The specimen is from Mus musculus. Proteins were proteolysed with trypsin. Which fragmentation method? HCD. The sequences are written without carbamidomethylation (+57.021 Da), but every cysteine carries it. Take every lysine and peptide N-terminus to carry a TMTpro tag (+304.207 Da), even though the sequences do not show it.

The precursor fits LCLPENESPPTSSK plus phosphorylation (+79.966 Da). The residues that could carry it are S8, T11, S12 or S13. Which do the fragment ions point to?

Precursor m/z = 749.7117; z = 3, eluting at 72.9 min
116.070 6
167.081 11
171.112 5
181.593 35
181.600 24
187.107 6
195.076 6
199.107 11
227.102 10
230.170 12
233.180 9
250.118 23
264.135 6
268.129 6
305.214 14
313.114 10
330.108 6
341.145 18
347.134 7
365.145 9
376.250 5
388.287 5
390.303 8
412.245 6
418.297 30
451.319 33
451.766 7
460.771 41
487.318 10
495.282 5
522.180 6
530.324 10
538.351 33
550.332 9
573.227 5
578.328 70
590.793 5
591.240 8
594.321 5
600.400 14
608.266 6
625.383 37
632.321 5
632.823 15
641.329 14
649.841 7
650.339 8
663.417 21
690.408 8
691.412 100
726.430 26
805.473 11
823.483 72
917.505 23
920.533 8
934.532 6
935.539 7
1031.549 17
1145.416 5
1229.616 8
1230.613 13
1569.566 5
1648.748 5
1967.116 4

Placement on S8 fits y6++ at 460.771, y4 at 726.430 and y5 at 823.483; placement on T11 does not. The observation of y6++ at 460.771, y3 at 625.383 and y5 at 823.483 is consistent with S8 and inconsistent with S12. The observation of y6++ at 460.771, y3 at 625.383 and y5 at 823.483 is consistent with S8 and inconsistent with S13. The residue carrying it is S8: LCLPENES[Phospho]PPTSSK.

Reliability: 0.99
Fragment annotation: b3 at 691.412 | y5 at 823.483 | b2 at 578.328 | y6++ at 460.771 | y3 at 625.383 | y2 at 538.351 | y1 at 451.319 | b1 at 418.297 | y4 at 726.430 | b5 at 917.505 | a3 at 663.417 | internal-PEN at 341.145 | b6 at 1031.549 | whole tag at 305.214 | y5-H2O at 805.473 | internal-PT at 199.107 | internal-PE at 227.102 | a2 at 550.332 | a1 at 390.303 | b8-H3PO4 at 1229.616 | y6 at 920.533 | y6-H2O++ at 451.766 | y5++ at 412.245 | y7-H3PO4++ at 495.282 | internal-PT-CO at 171.112